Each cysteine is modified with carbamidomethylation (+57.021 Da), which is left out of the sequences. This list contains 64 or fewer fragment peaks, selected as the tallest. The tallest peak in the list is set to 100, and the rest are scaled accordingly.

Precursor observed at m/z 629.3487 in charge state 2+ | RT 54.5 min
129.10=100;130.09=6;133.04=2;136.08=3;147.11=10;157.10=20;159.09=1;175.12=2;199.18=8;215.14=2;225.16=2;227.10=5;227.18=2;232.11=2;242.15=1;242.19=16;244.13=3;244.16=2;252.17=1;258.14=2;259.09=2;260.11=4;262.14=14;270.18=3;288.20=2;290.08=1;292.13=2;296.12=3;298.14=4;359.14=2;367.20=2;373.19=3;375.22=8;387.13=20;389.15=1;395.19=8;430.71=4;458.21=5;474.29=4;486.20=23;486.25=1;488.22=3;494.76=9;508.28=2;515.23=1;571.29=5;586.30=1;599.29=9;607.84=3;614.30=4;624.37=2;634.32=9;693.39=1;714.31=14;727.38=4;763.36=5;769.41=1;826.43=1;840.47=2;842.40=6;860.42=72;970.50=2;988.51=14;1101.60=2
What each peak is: 147.11 -> y(1) | 262.14 -> y(2) | 375.22 -> y(3) | 474.29 -> y(4) | 634.32 -> y(5) | 763.36 -> y(6) | 860.42 -> y(7) | 430.71 -> y(7)(2+) | 988.51 -> y(8) | 494.76 -> y(8)(2+) | 1101.60 -> y(9) | 157.10 -> b(1) | 270.18 -> b(2) | 624.37 -> b(5) | 130.09 -> y(1)-NH3 | 244.13 -> y(2)-H2O | 842.40 -> y(7)-H2O | 970.50 -> y(8)-H2O | 486.25 -> y(8)-NH3(2+) | 252.17 -> b(2)-H2O | 129.10 -> a(1) | 242.19 -> a(2) | 227.10 -> internal PE | 232.11 -> internal CV-CO | 260.11 -> internal CV | 290.08 -> internal EC | 373.19 -> internal CVL | 387.13 -> internal PEC | 389.15 -> internal ECV | 486.20 -> internal PECV | 488.22 -> internal CVLD | 515.23 -> internal KPEC | 599.29 -> internal PECVL | 714.31 -> internal PECVLD | 133.04 -> imm(C(cam))
Suggested sequence: [+43.0058]-LLKPECVLDK
P(correct): 99%
Chemical formula: C55H96N14O17S
From protein: Stalled ribosome sensor GCN1 (GCN1, Q92616)
Position in protein: 927-936
Organism: Homo sapiens

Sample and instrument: The analysed material came from Homo sapiens. Experimental condition: clinical group: histologically normal; time: adult; material: CD4+ T cells; extract: basic reversed-phase peptide fractionation; method: basic reversed-phase fractionation, LTQ Orbitrap Elite; fraction: 10. The protease used was trypsin. For these spectra the fragmentation method was HCD.